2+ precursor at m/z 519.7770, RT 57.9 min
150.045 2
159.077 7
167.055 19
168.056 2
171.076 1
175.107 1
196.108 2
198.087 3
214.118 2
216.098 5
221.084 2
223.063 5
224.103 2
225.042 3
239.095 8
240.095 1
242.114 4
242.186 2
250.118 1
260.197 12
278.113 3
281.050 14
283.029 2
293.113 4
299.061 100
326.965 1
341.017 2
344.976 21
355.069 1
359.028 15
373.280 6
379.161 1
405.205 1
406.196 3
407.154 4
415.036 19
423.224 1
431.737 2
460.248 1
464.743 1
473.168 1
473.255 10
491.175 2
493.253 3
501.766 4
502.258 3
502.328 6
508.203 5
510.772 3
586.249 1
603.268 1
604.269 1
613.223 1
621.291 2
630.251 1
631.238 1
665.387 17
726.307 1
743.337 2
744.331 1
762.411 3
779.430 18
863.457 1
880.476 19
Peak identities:
260.20: y2
373.28: y3
502.33: y4
665.39: y5
779.43: y6
880.48: y7
159.08: b2
242.19: y2-H2O
762.41: y6-NH3
863.46: y7-NH3
431.74: y7-H2O++
242.11: b3-H2O
510.77: prec-H2O++
379.16: int(TNY)
406.20: int(YEI)
407.15: int(NYE)
508.20: int(TNYE)
Sequence: GTTNYEILK
Posterior probability: 0.99
Modified residues: none | Formula: C46H75N11O16 | Error: +0.1 ppm | Matched intensity: 29% | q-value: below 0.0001 | Source protein: Rieske-I iron sulfur protein (petA, O66460) | Measured neutral mass: 1037.539 Da

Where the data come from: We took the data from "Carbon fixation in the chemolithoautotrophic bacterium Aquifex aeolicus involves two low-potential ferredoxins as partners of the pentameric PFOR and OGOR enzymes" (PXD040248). Species sampled: Aquifex aeolicus. Experimental condition: strain: VF5; material: cells; medium: SME mineral medium with thiosulfate under H2/CO2; time: late exponential phase; extract: total protein extract (5% SDS), S-Trap digestion. The enzyme used for digestion was trypsin. The instrument was Q Exactive, and the fragmentation method was HCD.